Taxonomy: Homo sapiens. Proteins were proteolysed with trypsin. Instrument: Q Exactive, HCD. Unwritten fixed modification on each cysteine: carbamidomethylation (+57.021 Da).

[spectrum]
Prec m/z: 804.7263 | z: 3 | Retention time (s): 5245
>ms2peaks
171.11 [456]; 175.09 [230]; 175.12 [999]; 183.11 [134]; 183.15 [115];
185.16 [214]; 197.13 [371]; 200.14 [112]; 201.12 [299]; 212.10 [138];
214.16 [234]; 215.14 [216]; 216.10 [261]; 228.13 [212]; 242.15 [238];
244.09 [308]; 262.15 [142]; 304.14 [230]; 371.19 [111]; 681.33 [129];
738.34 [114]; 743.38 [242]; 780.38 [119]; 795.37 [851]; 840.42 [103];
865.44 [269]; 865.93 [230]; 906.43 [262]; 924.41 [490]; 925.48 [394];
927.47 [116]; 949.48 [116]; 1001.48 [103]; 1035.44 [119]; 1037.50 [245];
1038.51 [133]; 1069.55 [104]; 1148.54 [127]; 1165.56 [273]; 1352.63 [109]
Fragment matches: y1 +R at 175.12; y7 at 681.33; y8 +G at 738.34; y9 +G at 795.37; y10 +E at 924.41; y11 +L at 1037.50; y12 +Q at 1165.56; b9 at 1035.44; b10 +L at 1148.54; y6-NH3++ at 304.14; y17-H2O++ at 865.44; y17-NH3++ at 865.93; internal-VQ-CO at 200.14; internal-LQ-CO at 214.16; internal-VQ at 228.13; internal-LQ at 242.15; internal-EGG at 244.09; internal-QEL at 371.19
Proposed sequence: AFCTGQELQLVQLEGGGGAGTYR [fairly confident]
Modifications: only the fixed ones | Molecular formula: C103H162N30O35S | Calculated mass: 2411.1540 Da | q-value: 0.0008 | Protein: EH domain-binding protein 1-like protein 1 (EHBP1L1, Q8N3D4) | Organism: Homo sapiens | Observed mass: 2411.157 Da | Order taken from the database: A1-Q9, G17-Y22